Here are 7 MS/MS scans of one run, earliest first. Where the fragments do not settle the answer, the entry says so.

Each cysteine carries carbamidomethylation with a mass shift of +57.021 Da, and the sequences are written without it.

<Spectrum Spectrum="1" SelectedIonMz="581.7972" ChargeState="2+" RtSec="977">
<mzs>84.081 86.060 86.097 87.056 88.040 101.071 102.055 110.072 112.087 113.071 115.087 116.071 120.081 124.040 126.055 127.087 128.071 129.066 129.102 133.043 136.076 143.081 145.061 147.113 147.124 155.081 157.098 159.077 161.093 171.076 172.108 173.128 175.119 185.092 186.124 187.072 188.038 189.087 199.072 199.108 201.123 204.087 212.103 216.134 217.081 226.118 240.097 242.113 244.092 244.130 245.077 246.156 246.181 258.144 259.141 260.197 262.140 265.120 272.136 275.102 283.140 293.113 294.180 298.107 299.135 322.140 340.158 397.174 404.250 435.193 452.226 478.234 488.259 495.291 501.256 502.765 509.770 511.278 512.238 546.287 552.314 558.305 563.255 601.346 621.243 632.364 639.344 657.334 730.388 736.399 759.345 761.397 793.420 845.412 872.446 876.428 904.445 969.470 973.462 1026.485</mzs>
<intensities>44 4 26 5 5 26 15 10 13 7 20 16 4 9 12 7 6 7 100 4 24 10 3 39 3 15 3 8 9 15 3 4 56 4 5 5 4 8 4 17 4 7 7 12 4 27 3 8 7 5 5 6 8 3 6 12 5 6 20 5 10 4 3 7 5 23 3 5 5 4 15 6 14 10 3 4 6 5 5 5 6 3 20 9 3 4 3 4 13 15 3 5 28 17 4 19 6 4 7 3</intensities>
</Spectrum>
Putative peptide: SGPQGPSGPPGPK
Reliability: good, 90%
Other contenders: none in contention
Mods: none; Calculated mass: 1161.5778 Da; Backbone bonds with an ion: 8 of 12; Specificity: one end was not made by the enzyme; Order not fixed by the main ion series: S1-G2, P9-P12
Labelled peaks: 129.102 -> y1-H2O, 84.081 -> immonium K-NH3, 147.113 -> y1, 793.420 -> y9, 101.071 -> immonium Q, 736.399 -> y8, 495.291 -> y5, 242.113 -> b3, 552.314 -> y6, 904.445 -> y10-NH3, 509.770 -> y11(2+), 145.061 -> b2, 501.256 -> y11-NH3(2+), 639.344 -> y7

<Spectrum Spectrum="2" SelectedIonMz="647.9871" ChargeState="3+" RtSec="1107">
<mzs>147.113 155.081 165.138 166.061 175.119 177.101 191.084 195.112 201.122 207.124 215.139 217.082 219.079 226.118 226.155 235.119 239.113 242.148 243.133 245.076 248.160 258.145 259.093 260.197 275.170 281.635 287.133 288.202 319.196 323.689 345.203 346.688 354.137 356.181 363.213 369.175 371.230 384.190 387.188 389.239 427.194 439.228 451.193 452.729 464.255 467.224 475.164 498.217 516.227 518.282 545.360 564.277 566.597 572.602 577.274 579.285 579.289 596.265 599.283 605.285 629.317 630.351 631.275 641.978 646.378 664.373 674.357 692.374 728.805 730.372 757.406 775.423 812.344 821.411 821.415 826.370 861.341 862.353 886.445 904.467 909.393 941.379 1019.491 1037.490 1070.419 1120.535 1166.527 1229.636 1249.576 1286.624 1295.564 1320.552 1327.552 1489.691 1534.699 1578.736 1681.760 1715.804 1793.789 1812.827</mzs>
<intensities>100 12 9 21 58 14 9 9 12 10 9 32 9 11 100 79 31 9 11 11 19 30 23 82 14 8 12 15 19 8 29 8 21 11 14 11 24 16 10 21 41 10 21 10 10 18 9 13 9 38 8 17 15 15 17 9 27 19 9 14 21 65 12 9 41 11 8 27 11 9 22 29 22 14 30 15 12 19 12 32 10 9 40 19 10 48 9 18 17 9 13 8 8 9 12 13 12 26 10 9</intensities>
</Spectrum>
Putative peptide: KPHTDLETDEEKEELK selected as M+1
Reliability: firm, 99%
Other contenders: none in contention
Mods: none; Calculated mass: 1939.9375 Da; Backbone bonds with an ion: 15 of 15; Order not fixed by the main ion series: none
Labelled peaks: 226.155 -> b2, 147.113 -> y1, 260.197 -> y2, 235.119 -> int. PH, 1120.535 -> y9, 646.378 -> y5, 1019.491 -> y8, 518.282 -> y4, 217.082 -> int. TD, 904.467 -> y7, 239.113 -> int. HT, 821.415 -> b7, 258.145 -> int. EK, 775.423 -> y6, 345.203 -> b3-H2O, 579.289 -> b5, 692.374 -> b6, 1715.804 -> y14, 371.230 -> y3-H2O, 259.093 -> int. EE, 757.406 -> y6-H2O, 389.239 -> y3, 451.193 -> int. PHTD, 1037.490 -> b9, 467.224 -> int. HTDL, 564.277 -> int. PHTDL, 1249.576 -> y10, 572.602 -> y14(3+), 363.213 -> b3, 1295.564 -> b11, 1578.736 -> y13, 1681.760 -> b14, 886.445 -> y7-H2O, 1534.699 -> b13-H2O, 243.133 -> int. LE, 369.175 -> int. EEK-H2O, 664.373 -> a6, 245.076 -> int. DE, 452.729 -> y7(2+), 464.255 -> b4, 387.188 -> int. EEK, 207.124 -> int. PH-CO, 1166.527 -> b10, 516.227 -> int. EEKE, 641.978 -> precursor-NH3(3+), 475.164 -> int. ETDE, 1812.827 -> y15, 215.139 -> int. LE-CO, 346.688 -> b6(2+), 281.635 -> b5-NH3(2+), 674.357 -> b6-H2O, 323.689 -> y5(2+)

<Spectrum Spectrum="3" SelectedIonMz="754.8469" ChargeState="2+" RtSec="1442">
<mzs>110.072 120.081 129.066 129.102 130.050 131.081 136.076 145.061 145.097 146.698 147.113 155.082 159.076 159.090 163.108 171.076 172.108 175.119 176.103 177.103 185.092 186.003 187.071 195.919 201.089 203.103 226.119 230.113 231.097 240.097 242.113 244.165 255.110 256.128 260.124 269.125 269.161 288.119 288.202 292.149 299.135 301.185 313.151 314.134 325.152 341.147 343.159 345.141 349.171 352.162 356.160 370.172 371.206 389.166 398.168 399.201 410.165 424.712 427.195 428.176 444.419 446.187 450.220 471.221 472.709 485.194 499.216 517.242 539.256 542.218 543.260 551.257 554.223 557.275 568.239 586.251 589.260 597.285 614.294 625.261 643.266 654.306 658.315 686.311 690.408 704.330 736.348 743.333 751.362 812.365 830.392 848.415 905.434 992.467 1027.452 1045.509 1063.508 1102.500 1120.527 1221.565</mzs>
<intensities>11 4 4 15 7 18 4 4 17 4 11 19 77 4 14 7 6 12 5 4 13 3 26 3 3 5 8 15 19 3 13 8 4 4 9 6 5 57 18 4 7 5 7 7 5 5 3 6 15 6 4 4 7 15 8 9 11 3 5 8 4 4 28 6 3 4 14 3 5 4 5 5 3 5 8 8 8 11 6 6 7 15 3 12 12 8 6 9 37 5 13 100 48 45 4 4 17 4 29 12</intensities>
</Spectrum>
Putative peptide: none found

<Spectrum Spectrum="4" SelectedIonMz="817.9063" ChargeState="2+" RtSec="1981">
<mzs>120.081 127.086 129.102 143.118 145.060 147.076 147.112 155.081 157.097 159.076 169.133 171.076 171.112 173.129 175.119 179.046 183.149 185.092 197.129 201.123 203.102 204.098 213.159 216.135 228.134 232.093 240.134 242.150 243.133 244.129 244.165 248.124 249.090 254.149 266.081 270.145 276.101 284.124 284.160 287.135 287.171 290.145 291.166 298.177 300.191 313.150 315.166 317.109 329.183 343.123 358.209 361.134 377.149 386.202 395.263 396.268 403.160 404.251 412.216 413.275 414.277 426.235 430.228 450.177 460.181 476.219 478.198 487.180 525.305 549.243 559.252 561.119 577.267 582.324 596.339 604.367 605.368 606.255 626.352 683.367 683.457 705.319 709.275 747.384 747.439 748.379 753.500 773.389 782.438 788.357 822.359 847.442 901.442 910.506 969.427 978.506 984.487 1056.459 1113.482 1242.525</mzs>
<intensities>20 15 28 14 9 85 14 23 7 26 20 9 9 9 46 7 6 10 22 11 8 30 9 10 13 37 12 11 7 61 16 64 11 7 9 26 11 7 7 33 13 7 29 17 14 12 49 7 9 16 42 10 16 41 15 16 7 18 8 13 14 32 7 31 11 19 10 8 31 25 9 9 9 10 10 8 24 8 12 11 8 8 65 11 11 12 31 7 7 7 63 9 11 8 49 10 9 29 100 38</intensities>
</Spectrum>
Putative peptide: SGVAAPVTQVTM[Oxidation]QTTQ
Reliability: firm, 99%
Other contenders: none in contention
Mods: oxidation on M12; Calculated mass: 1633.7981 Da; Backbone bonds with an ion: 9 of 15; Species: Canis lupus; Specificity: one end was not made by the enzyme; Order not fixed by the main ion series: S1-G2, P6-V7, Q9-V10, T11-T14
Labelled peaks: 147.076 -> y1, 248.124 -> y2, 244.129 -> b3, 315.166 -> b4, 358.209 -> a5, 386.202 -> b5, 287.171 -> a4, 683.367 -> b8, 216.135 -> a3, 582.324 -> b7, 145.060 -> b2, 606.255 -> y5-H2O, 910.506 -> b10

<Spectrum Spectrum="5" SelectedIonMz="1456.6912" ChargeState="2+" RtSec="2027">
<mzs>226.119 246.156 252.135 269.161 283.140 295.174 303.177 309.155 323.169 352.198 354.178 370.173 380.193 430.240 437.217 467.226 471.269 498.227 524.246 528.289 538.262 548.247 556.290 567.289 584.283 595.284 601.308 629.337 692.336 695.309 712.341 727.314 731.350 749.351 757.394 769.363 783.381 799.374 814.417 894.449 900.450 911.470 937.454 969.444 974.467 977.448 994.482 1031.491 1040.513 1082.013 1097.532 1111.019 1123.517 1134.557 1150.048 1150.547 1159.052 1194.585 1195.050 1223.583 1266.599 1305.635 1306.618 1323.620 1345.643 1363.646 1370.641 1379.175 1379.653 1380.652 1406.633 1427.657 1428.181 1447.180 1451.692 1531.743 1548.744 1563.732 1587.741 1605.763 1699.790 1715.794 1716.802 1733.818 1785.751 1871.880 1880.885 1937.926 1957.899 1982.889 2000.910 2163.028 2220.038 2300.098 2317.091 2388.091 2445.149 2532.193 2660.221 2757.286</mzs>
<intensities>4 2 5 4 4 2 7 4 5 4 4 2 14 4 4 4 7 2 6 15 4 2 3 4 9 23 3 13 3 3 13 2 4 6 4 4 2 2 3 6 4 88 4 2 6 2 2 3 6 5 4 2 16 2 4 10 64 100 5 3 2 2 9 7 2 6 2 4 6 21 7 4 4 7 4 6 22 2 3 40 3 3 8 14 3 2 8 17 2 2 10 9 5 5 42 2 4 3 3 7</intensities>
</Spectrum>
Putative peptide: GPPGASGAPGPQGFQGPAGEPGEPGQTGPAGAR selected as M+1
Reliability: firm, 99%
Other contenders: none in contention
Mods: none; Calculated mass: 2910.3645 Da; Backbone bonds with an ion: 28 of 32; Species: Canis lupus; Order not fixed by the main ion series: G1-P2, P11-Q12, P29-A30, A32-R33
Labelled peaks: 1194.585 -> y13, 911.470 -> y10, 1159.052 -> y25(2+), 2317.091 -> y25, 1605.763 -> y18, 595.284 -> b8, 1548.744 -> y17, 1380.652 -> y15, 1937.926 -> y21, 528.289 -> y6, 380.193 -> b5, 1733.818 -> y19, 629.337 -> y7, 2000.910 -> b23, 1150.547 -> y25-NH3(2+), 2163.028 -> y23, 1306.618 -> b15, 584.283 -> int. PGPQGF, 1716.802 -> y19-NH3, 1880.885 -> y20, 2757.286 -> y31, 303.177 -> y3, 471.269 -> y5, 1323.620 -> y14, 1447.180 -> precursor-H2O(2+), 1040.513 -> y11, 524.246 -> b7, 974.467 -> b12, 1363.646 -> b16, 749.351 -> b10, 1531.743 -> b18, 894.449 -> y10-NH3, 1082.013 -> y23(2+), 2220.038 -> y24, 2300.098 -> y25-NH3, 252.135 -> b3, 323.169 -> int. PPGA, 567.289 -> a8, 1097.532 -> y12, 467.226 -> b6, 437.217 -> int. PGPQG, 731.350 -> b10-H2O, 226.119 -> int. PQ, 1150.048 -> y25-H2O(2+), 354.178 -> int. QGPA, 538.262 -> int. PGQTGP, 757.394 -> y8, 283.140 -> int. GPQ, 1451.692 -> y16, 2445.149 -> y27, 309.155 -> b4, 352.198 -> a5, 1699.790 -> b20-H2O, 692.336 -> b9, 2532.193 -> y28, 1587.741 -> y18-H2O, 1031.491 -> b13, 814.417 -> y9, 1715.794 -> y19-H2O, 2660.221 -> y30, 1345.643 -> b16-H2O, 1305.635 -> y14-H2O, 370.173 -> int. PGASG, 246.156 -> y2, 1871.880 -> b22, 1266.599 -> y28(2+), 1370.641 -> y31-NH3(2+), 1982.889 -> b23-H2O

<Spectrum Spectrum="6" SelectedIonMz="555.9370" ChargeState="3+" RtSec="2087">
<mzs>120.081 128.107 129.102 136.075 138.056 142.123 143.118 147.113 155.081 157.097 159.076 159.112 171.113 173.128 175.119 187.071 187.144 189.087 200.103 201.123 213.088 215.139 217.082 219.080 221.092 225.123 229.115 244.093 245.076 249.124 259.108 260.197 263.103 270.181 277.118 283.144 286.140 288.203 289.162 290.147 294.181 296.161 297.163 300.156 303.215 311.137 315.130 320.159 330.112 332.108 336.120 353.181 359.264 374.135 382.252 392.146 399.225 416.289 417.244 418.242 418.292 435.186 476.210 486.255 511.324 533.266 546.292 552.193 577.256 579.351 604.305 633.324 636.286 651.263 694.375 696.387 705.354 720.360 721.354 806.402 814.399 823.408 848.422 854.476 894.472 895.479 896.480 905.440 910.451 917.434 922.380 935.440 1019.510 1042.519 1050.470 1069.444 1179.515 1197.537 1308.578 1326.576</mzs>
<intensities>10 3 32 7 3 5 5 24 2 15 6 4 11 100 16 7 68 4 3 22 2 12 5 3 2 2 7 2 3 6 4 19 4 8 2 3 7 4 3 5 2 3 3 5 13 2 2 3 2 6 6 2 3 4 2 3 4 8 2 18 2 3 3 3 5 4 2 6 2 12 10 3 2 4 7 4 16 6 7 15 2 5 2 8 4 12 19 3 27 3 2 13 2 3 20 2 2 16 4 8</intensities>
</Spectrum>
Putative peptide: GELQAM[Oxidation]LGQSSEELR selected as M+2
Reliability: good, 90%
Other contenders: none in contention
Mods: oxidation on M6; Calculated mass: 1662.7883 Da; Backbone bonds with an ion: 10 of 14; Order not fixed by the main ion series: G1-E2, Q4-L7
Labelled peaks: 175.119 -> y1, 187.071 -> b2, 159.076 -> a2, 720.360 -> y6, 300.156 -> b3, 288.203 -> y2, 633.324 -> y5, 905.440 -> y8, 546.292 -> y4, 848.422 -> y7, 417.244 -> y3

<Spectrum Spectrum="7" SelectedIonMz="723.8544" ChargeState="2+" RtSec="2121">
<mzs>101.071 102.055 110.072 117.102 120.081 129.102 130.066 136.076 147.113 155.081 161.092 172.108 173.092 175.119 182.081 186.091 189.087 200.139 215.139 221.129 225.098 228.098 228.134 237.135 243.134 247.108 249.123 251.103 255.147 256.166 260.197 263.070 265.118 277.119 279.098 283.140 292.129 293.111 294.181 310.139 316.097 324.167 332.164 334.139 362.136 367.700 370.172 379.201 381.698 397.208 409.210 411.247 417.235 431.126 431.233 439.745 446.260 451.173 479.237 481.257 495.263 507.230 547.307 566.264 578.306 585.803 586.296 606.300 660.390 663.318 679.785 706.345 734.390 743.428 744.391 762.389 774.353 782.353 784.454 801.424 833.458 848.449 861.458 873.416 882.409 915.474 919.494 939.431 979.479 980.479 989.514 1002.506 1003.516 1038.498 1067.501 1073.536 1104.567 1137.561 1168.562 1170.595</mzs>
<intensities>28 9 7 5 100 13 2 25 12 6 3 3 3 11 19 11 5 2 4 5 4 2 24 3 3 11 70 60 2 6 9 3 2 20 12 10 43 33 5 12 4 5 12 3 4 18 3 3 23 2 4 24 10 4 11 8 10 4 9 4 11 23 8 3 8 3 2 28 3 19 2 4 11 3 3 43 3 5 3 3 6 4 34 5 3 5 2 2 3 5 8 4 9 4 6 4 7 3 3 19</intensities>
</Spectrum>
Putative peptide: FEPGQSHVGVVQY
Reliability: good, 90%
Other contenders: none in contention
Mods: none; Calculated mass: 1445.6939 Da; Backbone bonds with an ion: 8 of 12; Species: Canis lupus; Specificity: one end was not made by the enzyme; Order not fixed by the main ion series: F1-E2, G4-S6, H7-V8
Labelled peaks: 120.081 -> immonium F, 249.123 -> a2, 292.129 -> y2-H2O, 293.111 -> y2-NH3, 101.071 -> immonium Q, 606.300 -> int. PGQSHV, 136.076 -> immonium Y, 507.230 -> int. PGQSH, 277.119 -> b2, 1170.595 -> y11, 182.081 -> y1, 310.139 -> y2, 283.140 -> int. PGQ, 102.055 -> immonium E, 110.072 -> immonium H, 256.166 -> int. VGV, 324.167 -> int. SHV, 409.210 -> y3, 1073.536 -> y10, 1038.498 -> b10, 801.424 -> y7, 882.409 -> b8, 1137.561 -> b11, 585.803 -> y11(2+), 370.172 -> int. PGQS, 939.431 -> b9

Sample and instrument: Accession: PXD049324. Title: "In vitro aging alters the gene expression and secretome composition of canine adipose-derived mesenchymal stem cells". organism=Canis lupus familiaris. The sample: strain: adipose-derived mesenchymal stem cells; material: secretome (conditioned culture medium); health: healthy donor; medium: serum-free DMEM low glucose, 48 h; extract: TCA/deoxycholate protein precipitation, trypsin digest. The enzyme used for digestion was trypsin. Instrument for these spectra: Q Exactive Plus.